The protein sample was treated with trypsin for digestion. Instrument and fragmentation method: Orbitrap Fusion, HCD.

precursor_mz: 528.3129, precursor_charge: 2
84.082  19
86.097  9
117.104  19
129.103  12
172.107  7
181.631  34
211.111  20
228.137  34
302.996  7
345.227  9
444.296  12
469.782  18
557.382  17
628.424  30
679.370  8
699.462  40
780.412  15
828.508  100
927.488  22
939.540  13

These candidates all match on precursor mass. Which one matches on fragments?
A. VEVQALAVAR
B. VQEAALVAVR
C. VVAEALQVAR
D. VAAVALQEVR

The peptide is VQEAALVAVR (B).

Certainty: 99%
Fragment ions:
- 345.23: y(3)
- 444.30: y(4)
- 557.38: y(5)
- 628.42: y(6)
- 699.46: y(7)
- 828.51: y(8)
- 228.14: b(2)
- 939.54: y(9)-17
- 469.78: y(9)-18^2
- 211.11: b(2)-17
- 86.10: immonium L/I